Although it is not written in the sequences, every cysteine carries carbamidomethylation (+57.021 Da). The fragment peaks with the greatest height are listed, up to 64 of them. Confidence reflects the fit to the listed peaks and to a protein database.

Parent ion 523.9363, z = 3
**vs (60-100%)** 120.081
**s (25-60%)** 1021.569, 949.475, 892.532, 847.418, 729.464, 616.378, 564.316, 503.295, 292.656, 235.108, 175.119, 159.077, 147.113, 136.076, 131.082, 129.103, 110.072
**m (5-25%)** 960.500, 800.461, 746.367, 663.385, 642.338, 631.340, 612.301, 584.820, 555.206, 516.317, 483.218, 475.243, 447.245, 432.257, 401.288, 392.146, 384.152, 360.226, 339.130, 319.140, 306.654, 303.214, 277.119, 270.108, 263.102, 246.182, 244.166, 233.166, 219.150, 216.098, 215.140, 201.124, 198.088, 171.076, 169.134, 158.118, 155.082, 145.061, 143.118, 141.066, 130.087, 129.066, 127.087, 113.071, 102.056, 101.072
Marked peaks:
| m/z | ion |
|---|---|
| 175.119 | y1 +R |
| 303.214 | y2 +K |
| 432.257 | y3 +E |
| 503.295 | y4 +A |
| 616.378 | y5 +I |
| 729.464 | y6 +I |
| 892.532 | y7 +Y |
| 1021.569 | y8 +E |
| 584.820 | y9++ +F |
| 642.338 | y10++ +N(+0.98) |
| 159.077 | b2 +AS |
| 216.098 | b3 +G |
| 141.066 | b2-H2O |
| 198.088 | b3-H2O |
| 384.152 | b5-H2O |
| 131.082 | a2 |
| 101.072 | internal-GA-CO |
| 129.066 | internal-GA |
| 145.061 | internal-SG |
| 235.108 | internal-N(+0.98)F-CO |
| 263.102 | internal-N(+0.98)F |
| 277.119 | internal-FE |
| 392.146 | internal-N(+0.98)FE |
| 555.206 | internal-N(+0.98)FEY |
| 102.056 | imm E |
| 120.081 | imm F |
| 136.076 | imm Y |
Peptide matches:
1. ASGAN(+0.98)FEYIIAEKR, 99%
Modified residues: deamidation on N5 | Elemental formula: C70H108N18O23 | Error: +2.3 ppm | Cleavages seen: 12 of 13 | Organism: Homo sapiens | Measured neutral mass: 1568.787 Da

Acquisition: The sample was prepared from Homo sapiens. The sample: material: liver tissue; method: LC-MS/MS, Q Exactive HF. These are HCD spectra.